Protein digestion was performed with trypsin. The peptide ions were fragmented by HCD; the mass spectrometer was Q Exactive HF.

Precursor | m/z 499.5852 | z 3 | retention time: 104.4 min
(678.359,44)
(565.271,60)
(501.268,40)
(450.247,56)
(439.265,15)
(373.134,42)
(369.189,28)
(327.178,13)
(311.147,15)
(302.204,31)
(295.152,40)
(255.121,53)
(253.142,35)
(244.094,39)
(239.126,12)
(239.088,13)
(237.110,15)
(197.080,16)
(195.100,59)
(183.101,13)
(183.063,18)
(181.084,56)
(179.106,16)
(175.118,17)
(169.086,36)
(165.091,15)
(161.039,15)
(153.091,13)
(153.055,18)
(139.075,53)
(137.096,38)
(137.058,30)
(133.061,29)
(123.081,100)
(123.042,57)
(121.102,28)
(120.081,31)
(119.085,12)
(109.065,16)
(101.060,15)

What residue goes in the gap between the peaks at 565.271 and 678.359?
Here the gap is 113.088, a match for leucine or isoleucine (L/I) with its residue mass of 113.084.

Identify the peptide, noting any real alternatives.
DQEFVSIIDQFR
Confidence: 99%

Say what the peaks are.
immonium F 120.081 | y1 175.118 | b2 244.094 | b3 373.134 | y3 450.247 | y4 565.271 | y5 678.359

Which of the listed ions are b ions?
b2 and b3.

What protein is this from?
Uncharacterized protein (PTTT1_LOCUS6283, A0A8J9X0Y9), residues 74 to 85.

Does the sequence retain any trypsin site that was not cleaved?
No site was missed.

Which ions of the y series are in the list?
y1, y3, y4 and y5.